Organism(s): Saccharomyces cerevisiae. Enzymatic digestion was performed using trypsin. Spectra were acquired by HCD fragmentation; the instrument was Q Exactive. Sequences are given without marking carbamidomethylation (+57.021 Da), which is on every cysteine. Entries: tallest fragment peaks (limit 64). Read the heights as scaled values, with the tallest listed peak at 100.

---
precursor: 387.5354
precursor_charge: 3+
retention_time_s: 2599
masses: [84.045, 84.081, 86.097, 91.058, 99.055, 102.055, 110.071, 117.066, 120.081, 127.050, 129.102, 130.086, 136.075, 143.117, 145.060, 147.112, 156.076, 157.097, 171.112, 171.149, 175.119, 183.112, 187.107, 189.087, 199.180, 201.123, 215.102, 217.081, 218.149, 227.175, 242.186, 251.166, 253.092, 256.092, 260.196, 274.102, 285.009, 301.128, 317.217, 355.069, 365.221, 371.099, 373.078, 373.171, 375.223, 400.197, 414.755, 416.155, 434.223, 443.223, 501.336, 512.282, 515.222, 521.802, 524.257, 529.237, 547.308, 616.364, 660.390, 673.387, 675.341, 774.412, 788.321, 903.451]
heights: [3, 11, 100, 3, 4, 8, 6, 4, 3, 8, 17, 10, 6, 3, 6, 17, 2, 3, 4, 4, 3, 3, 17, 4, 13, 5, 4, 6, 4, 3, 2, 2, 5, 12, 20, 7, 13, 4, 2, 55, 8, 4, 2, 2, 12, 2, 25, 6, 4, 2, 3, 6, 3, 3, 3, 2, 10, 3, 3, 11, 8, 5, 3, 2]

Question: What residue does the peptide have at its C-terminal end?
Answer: Residue: lysine (K).

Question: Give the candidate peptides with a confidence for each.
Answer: EDKIWNDLK
Confidence: very high, 98%

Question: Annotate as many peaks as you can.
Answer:
  84.045 E-H2O immonium
  84.081 K-NH3 immonium
  86.097 L/I immonium
  102.055 a1
  129.102 y1-H2O
  130.086 y1-NH3
  147.112 y1
  217.081 a2
  242.186 y2-H2O
  260.196 y2
  373.171 b3
  375.223 y3
  416.155 WND internal
  529.237 IWND internal
  675.341 y5

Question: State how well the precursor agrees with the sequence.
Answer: The computed m/z is 387.5364; the error is therefore -2.6 ppm.

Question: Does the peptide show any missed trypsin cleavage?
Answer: 1: after K3.

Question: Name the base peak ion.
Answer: Assignment for m/z 86.097: L/I immonium, i.e. the immonium ion of leucine or isoleucine.